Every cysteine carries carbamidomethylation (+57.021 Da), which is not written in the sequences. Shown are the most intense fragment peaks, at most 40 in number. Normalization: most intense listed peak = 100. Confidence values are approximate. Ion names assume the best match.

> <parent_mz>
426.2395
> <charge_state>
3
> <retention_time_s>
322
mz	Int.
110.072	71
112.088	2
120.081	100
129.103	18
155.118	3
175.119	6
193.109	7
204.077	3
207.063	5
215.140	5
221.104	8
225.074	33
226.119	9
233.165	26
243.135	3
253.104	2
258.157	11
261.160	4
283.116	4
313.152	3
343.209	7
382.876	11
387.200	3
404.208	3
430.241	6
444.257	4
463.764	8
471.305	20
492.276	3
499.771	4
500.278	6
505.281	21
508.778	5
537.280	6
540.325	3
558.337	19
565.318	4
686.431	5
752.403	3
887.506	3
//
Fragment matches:
471.305  y4
558.337  y5
686.431  y6
887.506  y8
444.257  y8²⁺
508.778  y9²⁺
565.318  y10²⁺
261.160  b2
129.103  y1-H2O
540.325  y5-H2O
499.771  y9-H2O²⁺
233.165  a2
215.140  LE-CO internal
243.135  LE internal
112.088  imm R-NH3
120.081  imm F
Peptide: FLESNKSPARK
Conf.: 99%
PTMs: none; Error: +2.5 ppm; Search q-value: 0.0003; Protein: Isocitrate dehydrogenase [NADP] (idh, A0A0K2G8E9); Observed mass: 1275.697 Da

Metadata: The sample was prepared from Nitrospira moscoviensis. Experimental condition: strain: M-1; genome: NZ_CP011801.1; material: cells; medium: NOB mineral salts medium with nitrite; setting: membrane bioreactor, steady state; extract: membrane protein fraction (DDM solubilised). Enzymatic digestion was performed using trypsin. MS instrument: Q Exactive.